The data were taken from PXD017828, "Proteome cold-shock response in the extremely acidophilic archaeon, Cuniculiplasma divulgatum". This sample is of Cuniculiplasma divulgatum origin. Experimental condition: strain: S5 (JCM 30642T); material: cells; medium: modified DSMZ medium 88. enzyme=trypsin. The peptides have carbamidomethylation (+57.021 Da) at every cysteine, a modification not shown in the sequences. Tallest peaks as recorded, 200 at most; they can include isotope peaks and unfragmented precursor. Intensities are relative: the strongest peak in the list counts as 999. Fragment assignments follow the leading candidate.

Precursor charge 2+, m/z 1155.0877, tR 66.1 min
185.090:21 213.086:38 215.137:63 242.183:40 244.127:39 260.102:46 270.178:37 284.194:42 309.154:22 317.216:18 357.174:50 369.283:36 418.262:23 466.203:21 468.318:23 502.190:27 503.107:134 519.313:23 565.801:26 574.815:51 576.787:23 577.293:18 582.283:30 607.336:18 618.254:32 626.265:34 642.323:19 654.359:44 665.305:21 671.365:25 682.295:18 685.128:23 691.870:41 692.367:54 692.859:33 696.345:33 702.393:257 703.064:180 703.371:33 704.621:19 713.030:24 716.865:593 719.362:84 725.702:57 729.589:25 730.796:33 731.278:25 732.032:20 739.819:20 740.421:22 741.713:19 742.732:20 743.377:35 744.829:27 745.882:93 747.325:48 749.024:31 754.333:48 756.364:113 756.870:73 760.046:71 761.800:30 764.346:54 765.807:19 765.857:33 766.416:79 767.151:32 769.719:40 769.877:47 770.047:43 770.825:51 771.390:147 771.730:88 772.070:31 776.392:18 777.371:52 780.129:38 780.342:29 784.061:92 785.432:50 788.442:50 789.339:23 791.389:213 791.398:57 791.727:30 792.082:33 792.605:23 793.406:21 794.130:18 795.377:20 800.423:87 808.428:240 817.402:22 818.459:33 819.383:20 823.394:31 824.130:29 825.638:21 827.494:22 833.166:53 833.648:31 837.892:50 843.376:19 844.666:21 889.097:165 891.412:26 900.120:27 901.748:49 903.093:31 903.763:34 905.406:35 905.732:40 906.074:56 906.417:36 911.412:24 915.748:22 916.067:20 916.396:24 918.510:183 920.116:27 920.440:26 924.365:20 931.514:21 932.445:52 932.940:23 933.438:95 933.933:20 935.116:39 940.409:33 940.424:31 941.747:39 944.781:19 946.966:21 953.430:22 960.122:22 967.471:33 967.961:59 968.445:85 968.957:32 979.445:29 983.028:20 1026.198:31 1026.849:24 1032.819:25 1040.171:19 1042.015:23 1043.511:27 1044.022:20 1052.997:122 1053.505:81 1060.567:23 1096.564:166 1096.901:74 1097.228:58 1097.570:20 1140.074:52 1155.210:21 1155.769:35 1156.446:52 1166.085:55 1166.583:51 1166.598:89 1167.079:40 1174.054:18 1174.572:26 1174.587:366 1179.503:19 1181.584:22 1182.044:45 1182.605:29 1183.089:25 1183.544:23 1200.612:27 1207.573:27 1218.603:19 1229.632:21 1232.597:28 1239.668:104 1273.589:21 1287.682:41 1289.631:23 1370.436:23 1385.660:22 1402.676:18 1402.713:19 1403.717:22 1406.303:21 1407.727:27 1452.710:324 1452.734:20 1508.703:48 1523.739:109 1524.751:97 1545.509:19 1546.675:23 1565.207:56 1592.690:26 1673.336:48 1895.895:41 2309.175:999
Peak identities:
y3 317.216
y4 418.262
y5 519.313
y8 808.428
y21++ 1042.015
b3 284.194
b5 468.318
b8 785.432
b12 1200.612
b13 1287.682
b14 1402.676
y7-H2O 719.362
y8-NH3 791.398
y19-NH3 1895.895
b12-H2O 1182.605
b14-NH3 1385.660
precursor 2309.175
Proposed peptides: {"IIGIASTEPNFGSDVASMTTVAK": 0.60}
Observed mass: 2308.161 Da